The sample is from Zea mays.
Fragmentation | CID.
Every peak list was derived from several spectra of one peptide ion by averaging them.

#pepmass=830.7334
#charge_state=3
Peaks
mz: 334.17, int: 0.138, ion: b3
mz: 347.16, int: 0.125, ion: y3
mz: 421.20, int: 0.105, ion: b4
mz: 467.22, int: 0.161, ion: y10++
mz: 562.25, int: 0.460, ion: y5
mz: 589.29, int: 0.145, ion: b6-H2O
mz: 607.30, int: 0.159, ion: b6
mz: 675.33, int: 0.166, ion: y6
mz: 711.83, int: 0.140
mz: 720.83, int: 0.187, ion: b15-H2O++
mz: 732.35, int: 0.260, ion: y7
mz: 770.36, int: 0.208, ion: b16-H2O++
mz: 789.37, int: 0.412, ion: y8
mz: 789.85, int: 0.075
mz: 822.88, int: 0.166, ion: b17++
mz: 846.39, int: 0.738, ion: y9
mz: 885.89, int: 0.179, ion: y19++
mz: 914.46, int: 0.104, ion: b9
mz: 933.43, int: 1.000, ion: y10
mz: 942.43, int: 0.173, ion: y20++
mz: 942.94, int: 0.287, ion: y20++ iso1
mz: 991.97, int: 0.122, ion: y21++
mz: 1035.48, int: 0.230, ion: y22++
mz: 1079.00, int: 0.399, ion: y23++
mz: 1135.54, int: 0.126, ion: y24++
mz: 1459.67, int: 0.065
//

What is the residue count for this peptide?
It contains 26 residues.

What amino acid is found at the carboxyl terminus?
Arginine (R)

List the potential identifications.
  GYLSSVIGHPTDGSSVSGGGLSQN[Deamidated]GR 0.95

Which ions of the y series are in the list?
y3, y5, y6, y7, y8, y9, y10, y19, y20, y21, y22, y23 and y24.

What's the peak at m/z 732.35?
The identity of the m/z 732.35 peak is y7: the last 7 residues (GLSQNGR), charge 1+.

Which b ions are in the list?
b3, b4, b6, b9 and b17.

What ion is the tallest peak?
m/z 933.43 is due to y10, that is, the last 10 residues (SGGGLSQNGR), charge 1+.